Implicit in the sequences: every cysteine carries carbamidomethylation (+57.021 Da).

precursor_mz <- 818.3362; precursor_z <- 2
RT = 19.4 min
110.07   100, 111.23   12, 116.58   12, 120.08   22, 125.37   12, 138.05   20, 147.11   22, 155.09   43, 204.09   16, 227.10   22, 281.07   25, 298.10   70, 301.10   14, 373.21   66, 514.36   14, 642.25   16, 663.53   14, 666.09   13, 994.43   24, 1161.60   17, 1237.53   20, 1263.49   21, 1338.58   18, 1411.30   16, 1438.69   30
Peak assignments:
147.11 → y1 +K
373.21 → y3 +PE
994.43 → y8
1237.53 → y10 +GW
1338.58 → y11 +T
298.10 → b2 +HC
642.25 → b5 +TGW
227.10 → internal-PE
110.07 → immonium H
120.08 → immonium F
Candidate peptides:
#1 HCTGWGEQCFPEK (fairly confident)
Precursor error: -1.7 ppm | Share of listed intensity explained: 58% | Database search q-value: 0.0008 | Precursor neutral mass: 1634.658 Da

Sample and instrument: Proteolytic enzyme: trypsin. Instrument | Q Exactive.